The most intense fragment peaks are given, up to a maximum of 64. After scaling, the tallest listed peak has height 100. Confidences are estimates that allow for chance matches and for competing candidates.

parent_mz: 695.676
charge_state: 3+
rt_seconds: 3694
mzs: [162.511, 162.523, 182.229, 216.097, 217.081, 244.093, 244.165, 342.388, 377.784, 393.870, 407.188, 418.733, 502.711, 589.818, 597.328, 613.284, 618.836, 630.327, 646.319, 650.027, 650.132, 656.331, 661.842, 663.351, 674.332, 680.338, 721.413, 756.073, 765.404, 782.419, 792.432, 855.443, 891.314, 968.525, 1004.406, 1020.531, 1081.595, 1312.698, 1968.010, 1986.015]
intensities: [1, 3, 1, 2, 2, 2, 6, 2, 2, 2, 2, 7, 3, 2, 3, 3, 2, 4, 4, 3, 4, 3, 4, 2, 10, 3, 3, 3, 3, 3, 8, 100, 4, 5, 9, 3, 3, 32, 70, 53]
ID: TNDANSC[+57.0215]QIIIPQNQVNR (confidence 0.90)
PTMs: carbamidomethylation on C7
Explained intensity: 34%
Bonds covered: 6 of 17
Observed mass: 2084.006 Da
Fragment ions: 630.327 [y5] | 855.443 [y7] | 968.525 [y8] | 1081.595 [y9] | 216.097 [b2] | 891.314 [b8] | 1004.406 [b9]

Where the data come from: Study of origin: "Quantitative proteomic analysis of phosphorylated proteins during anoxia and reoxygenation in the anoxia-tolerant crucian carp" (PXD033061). Source species: Carassius carassius. Conditions of this sample: material: brain; extract: phosphopeptides (TiO2 enrichment). The digestion used trypsin. Spectra from Q Exactive.